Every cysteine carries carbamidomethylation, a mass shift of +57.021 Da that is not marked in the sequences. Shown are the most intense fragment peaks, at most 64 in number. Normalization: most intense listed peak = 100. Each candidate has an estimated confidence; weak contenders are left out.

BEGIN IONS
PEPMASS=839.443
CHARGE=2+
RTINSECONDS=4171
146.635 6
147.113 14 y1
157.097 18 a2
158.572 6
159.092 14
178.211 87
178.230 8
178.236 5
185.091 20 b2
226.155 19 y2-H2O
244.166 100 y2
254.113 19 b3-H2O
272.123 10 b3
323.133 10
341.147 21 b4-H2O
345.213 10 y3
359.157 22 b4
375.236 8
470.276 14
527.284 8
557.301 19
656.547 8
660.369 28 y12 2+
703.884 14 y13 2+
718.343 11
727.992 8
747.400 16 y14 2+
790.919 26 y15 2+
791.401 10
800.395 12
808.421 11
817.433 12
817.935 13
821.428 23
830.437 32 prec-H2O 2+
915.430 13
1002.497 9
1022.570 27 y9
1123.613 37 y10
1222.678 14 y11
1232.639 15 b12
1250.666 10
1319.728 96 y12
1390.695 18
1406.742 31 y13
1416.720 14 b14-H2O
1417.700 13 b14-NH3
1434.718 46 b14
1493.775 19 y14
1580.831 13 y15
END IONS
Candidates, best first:
  PSSSPVTGYRVTTTPK: secure
Mods: none; Elemental formula: C73H120N20O25; Theoretical neutral mass: 1676.8733 Da; Share of listed intensity explained: 67%; Bond coverage: 11 of 15; Organism: Macaca mulatta; Neutral mass: 1676.871 Da; Peptide ends: one end was not made by the enzyme; Stretches of unproven order: G8-T12

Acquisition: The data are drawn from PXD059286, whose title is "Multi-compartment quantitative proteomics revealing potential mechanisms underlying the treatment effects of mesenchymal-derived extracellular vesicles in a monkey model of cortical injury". Sample source (organism): Macaca mulatta. Aged female rhesus monkeys received a cortical injury to the hand area of primary motor cortex and were given intravenous vehicle (PBS) or mesenchymal stromal cell-derived extracellular vesicles; brain tissue, CSF and plasma proteomes were profiled over time. These runs are depleted plasma collected 14 days after injury, before the second infusion, from six monkeys. Experimental condition: material: depleted plasma; health: cortical injury of primary motor cortex; time: 14 days after injury (before second infusion). Cleavage enzyme: trypsin. Instrument: Orbitrap Fusion Lumos, HCD.